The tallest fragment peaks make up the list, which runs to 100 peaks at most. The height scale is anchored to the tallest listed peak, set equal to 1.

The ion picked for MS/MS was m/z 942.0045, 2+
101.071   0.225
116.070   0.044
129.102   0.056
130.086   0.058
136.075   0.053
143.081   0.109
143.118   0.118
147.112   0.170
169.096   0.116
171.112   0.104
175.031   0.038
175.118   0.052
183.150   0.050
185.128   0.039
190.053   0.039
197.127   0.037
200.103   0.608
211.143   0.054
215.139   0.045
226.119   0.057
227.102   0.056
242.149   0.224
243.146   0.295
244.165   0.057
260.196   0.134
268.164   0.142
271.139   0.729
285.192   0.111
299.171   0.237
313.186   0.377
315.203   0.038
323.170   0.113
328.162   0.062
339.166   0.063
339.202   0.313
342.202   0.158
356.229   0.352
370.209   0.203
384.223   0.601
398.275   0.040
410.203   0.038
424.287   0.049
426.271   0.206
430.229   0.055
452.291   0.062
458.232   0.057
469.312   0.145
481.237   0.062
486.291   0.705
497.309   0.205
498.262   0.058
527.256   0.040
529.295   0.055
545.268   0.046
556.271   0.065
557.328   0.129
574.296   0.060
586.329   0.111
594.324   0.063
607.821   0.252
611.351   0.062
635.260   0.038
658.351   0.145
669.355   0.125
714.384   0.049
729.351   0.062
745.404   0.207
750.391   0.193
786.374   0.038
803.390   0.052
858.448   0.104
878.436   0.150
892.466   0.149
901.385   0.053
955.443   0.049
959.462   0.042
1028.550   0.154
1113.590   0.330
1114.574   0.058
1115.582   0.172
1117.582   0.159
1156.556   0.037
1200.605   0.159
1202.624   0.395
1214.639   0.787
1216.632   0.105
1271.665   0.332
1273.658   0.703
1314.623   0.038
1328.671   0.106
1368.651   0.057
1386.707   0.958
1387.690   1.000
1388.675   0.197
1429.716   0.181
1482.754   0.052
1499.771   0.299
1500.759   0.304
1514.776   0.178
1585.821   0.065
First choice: AAGALLN(deam)GPPQFSTAPEIK
Match probability: 99%
Monoisotopic mass: 1881.9836 Da | Cleavages seen: 14 of 18 | From protein: CCR4-NOT transcription complex subunit 3 (CNOT3, O75175) | Location: 517-535 | Organism: Homo sapiens | Observed mass: 1881.994 Da | Order not fixed by the main ion series: P10-Q11, S13-T14, P16-E17
Peak identities: 101.071 imm(Q), 129.102 y1-H2O, 130.086 y1-NH3, 143.081 b2, 147.112 y1, 169.096 internal-AP, 185.128 internal-AL, 200.103 b3, 226.119 internal-PQ, 227.102 internal-PE, 242.149 internal-GAL, 243.146 a4, 260.196 y2, 271.139 b4, 313.186 internal-AGAL, 323.170 internal-PPQ, 342.202 internal-LLN(deam), 356.229 a5, 384.223 b5, 469.312 a6, 486.291 y4, 497.309 b6, 557.328 y5, 594.324 b7-H2O, 607.821 y11 2+, 669.355 b8, 745.404 y7, 750.391 y14 2+, 892.466 y8, 1117.582 y10, 1214.639 y11, 1271.665 y12, 1482.754 y14-NH3, 1499.771 y14

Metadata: Species sampled: Homo sapiens. Proteins were cut into peptides with trypsin. Fragmentation was carried out by HCD.